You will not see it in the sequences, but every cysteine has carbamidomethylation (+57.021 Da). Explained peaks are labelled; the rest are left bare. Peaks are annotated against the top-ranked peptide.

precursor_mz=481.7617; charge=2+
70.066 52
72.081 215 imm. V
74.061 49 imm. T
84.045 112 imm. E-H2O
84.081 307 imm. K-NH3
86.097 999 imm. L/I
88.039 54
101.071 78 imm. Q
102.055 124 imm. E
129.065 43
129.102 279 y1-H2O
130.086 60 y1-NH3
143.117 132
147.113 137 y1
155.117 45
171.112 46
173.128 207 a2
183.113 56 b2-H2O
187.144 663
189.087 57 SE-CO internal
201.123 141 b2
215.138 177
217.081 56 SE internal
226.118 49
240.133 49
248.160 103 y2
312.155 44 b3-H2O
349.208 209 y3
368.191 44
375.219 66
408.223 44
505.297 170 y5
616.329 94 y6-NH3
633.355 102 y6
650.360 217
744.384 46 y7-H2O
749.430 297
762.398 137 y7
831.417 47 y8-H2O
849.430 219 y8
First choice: LSEQGVTTK (high, 99%)
PTMs: none
Calculated monoisotopic mass: 961.5080 Da
Intensity explained: 67%
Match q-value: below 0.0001
Order not shown by the fragments: G5-V6

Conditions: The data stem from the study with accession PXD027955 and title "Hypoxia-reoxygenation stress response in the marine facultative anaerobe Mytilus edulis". The biological source of the sample is Mytilus edulis. The proteins had been digested by trypsin. MS/MS acquired on Q Exactive.